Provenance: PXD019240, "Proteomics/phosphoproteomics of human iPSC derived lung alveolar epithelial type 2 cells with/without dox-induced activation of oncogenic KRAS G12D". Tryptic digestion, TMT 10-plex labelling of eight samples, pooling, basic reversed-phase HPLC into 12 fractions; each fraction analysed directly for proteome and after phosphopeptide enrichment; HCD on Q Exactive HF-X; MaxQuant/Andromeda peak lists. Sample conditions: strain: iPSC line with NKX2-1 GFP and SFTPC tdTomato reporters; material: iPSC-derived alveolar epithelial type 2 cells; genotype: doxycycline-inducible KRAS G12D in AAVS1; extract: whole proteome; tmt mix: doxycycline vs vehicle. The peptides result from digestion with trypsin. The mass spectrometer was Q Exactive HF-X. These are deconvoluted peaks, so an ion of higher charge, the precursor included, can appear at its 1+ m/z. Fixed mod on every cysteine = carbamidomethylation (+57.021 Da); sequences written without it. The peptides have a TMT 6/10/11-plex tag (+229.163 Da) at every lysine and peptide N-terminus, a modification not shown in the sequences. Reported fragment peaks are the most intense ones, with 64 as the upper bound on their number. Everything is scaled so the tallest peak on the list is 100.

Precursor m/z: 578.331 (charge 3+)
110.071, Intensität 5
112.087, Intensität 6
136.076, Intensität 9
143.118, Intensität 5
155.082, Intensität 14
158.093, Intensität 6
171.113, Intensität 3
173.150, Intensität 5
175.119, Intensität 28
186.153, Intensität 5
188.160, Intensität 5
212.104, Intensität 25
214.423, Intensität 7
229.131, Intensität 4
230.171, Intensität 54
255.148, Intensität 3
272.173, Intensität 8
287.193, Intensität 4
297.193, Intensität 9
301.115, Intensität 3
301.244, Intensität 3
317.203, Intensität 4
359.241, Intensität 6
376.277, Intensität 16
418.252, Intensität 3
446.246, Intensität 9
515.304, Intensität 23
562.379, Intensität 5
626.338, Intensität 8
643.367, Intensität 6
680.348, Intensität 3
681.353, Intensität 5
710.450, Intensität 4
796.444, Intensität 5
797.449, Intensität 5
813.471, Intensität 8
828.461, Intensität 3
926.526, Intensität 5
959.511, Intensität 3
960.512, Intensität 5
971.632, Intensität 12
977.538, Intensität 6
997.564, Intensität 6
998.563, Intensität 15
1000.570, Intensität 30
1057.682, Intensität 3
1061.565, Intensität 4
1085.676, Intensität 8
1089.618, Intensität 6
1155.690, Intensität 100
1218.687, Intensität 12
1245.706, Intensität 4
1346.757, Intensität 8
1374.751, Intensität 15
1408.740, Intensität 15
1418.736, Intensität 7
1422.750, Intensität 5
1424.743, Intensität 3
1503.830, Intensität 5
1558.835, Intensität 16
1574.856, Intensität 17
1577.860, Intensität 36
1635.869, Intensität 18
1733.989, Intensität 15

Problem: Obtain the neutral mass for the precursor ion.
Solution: 1731.971 Da, i.e. (m/z − 1.00728) × 3.

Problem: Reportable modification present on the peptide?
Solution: No modifications to list.

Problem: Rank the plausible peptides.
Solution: GLDVNKCEIAR
How sure: very high, 99%

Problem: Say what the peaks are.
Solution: 112.087: imm R-NH3; 158.093: y1-NH3; 175.119: y1; 229.131: y2-NH3; 230.171: intact tag; 287.193: b1; 359.241: y3; 515.304: b3; 1057.682: a6; 1085.676: b6; 1218.687: y8; 1245.706: b7; 1346.757: a8; 1374.751: b8

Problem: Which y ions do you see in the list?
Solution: y1, y3 and y8.